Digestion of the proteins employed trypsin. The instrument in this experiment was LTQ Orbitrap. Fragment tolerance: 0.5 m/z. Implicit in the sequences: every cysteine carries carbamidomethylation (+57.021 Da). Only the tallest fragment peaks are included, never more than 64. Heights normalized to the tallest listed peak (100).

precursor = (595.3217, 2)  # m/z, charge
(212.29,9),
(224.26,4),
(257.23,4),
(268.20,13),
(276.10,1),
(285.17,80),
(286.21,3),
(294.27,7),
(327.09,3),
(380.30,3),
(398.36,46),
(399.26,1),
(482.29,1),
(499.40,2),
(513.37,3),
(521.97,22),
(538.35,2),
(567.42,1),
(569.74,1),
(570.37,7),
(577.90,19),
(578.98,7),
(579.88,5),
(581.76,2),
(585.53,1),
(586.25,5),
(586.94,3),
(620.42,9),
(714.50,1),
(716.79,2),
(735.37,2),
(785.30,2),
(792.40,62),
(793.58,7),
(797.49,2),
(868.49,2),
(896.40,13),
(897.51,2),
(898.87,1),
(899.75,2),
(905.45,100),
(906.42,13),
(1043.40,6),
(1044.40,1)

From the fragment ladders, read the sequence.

Precursor m/z = 595.3217, charge = 2+, neutral mass = 1188.629 Da.

y series, read from the C-terminus, starting from water plus a proton (19.018):
y2 294.27: +275.25 = tentatively C(+57.02) + D, or F + K/Q, or K/Q + M(+15.99), order unknown
y 620.42: +326.15 = perhaps Y + Y
y 735.37: +114.95 = D
y 792.40: +57.03 = G
y 905.45: +113.05 = L/I
Remainder from the last y ion to MH+: 284.19 = tentatively F + H, or H + M(+15.99), or K/Q + R, order unknown

Reading from the N-terminal end, the b series starts at a proton (1.007):
b2 285.17: +284.16 = tentatively F + H, or H + M(+15.99), or K/Q + R, order unknown
b3 398.36: +113.19 = L/I
b5 570.37: +172.01 = tentatively A + T, or D + G, order unknown
b7 797.49: +227.12 = tentatively A + R, or K/Q + V, or L/I + N, order unknown
b8 896.40: +98.91 = V
b9 1043.40: +147.00 = F
The whole peptide (MH+ - H2O) lies 128.23 above the last b ion, matching K/Q

Sequence with mass gaps: [gap 284.16]LGD[gap 227.12]VF(K/Q). I and L are not distinguished.

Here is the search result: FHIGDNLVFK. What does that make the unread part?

284.16 Da is FH, whose residues add up to 284.127.
227.12 Da is NL, whose residues add up to 227.127.
The peptide's calculated mass is 1188.629 Da.

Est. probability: 99%
Matched peaks: 257.23 -> a_2, 268.20 -> b_2-NH3, 285.17 -> b_2, 294.27 -> y_2, 380.30 -> b_3-H2O, 398.36 -> b_3, 399.26 -> b_3 isotope, 521.97 -> y_9²⁺, 570.37 -> b_5, 586.25 -> parent-H2O²⁺, 620.42 -> y_5, 735.37 -> y_6, 792.40 -> y_7, 793.58 -> y_7 isotope, 797.49 -> b_7, 896.40 -> b_8, 897.51 -> b_8 isotope, 905.45 -> y_8, 906.42 -> y_8 isotope, 1043.40 -> b_9, 1044.40 -> b_9 isotope